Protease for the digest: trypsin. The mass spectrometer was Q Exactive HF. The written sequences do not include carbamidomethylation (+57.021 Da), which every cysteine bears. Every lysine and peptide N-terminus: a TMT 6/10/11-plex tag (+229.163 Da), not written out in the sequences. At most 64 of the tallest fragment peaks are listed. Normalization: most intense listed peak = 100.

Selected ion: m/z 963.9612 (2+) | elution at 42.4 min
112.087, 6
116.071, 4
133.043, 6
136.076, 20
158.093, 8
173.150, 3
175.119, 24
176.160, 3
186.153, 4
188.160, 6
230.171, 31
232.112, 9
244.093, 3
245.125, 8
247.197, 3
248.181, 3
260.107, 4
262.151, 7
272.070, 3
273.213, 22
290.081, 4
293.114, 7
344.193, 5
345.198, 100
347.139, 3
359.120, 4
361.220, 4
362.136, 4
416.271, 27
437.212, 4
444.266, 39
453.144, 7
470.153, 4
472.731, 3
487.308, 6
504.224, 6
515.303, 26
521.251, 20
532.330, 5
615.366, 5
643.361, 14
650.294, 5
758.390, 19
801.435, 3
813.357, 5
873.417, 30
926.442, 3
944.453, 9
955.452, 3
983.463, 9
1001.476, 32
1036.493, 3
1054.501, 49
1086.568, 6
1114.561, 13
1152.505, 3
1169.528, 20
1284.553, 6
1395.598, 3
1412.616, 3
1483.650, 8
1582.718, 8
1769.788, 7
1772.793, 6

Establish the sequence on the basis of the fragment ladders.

With m/z 963.9612 and charge 2+, the precursor has a neutral mass of 1925.908 Da.

y ladder, read from the C-terminal end, beginning with water plus a proton (19.018):
y1 175.119: +156.101 = R
y2 262.151: +87.032 = S
y3 361.220: +99.069 = V
y4 521.251: +160.031 = C(+57.02)
y5 650.294: +129.043 = E
y6 813.357: +163.063 = Y
y7 926.442: +113.085 = L/I
y8 983.463: +57.021 = G
y9 1054.501: +71.038 = A
y10 1169.528: +115.027 = D
y11 1284.553: +115.025 = D
y12 1412.616: +128.063 = Q
y13 1483.650: +71.034 = A
y14 1582.718: +99.068 = V
Delta mass, final y ion to intact peptide (MH+): 344.20 = D with the terminal +229.16

Reading the b ions from the N-terminus, with a proton (1.007) as the start:
b1 345.198: +344.191 = D with the terminal +229.16
b2 444.266: +99.068 = V
b3 515.303: +71.037 = A
b4 643.361: +128.058 = Q
b5 758.390: +115.029 = D
b6 873.417: +115.027 = D
b7 944.453: +71.036 = A
b8 1001.476: +57.023 = G
b9 1114.561: +113.085 = L/I

The peptide assignment is DVAQDDAGLYECVSR, for which the calculated mass is 1925.899 Da. Note that the steps do not separate L from I.

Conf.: 99%
Fragment annotation: 112.087 -> imm(R-NH3), 133.043 -> imm(C(cam)), 136.076 -> imm(Y), 158.093 -> y1-NH3, 175.119 -> y1, 230.171 -> cleaved tag, 232.112 -> internal CV-CO, 244.093 -> internal QD, 245.125 -> y2-NH3, 260.107 -> internal CV, 262.151 -> y2, 272.070 -> internal EC-H2O, 290.081 -> internal EC, 293.114 -> internal YE, 344.193 -> y3-NH3, 345.198 -> b1, 347.139 -> internal CVS, 359.120 -> internal QDD, 361.220 -> y3, 416.271 -> a2, 444.266 -> b2, 453.144 -> internal YEC, 487.308 -> a3, 504.224 -> y4-NH3, 515.303 -> b3, 521.251 -> y4, 615.366 -> a4, 643.361 -> b4, 650.294 -> y5, 758.390 -> b5, 813.357 -> y6, 873.417 -> b6, 926.442 -> y7, 944.453 -> b7, 955.452 -> precursor-NH3^2+, 983.463 -> y8, 1001.476 -> b8, 1036.493 -> y9-H2O, 1054.501 -> y9, 1086.568 -> a9, 1114.561 -> b9, 1152.505 -> y10-NH3, 1169.528 -> y10, 1284.553 -> y11, 1395.598 -> y12-NH3, 1412.616 -> y12, 1483.650 -> y13, 1582.718 -> y14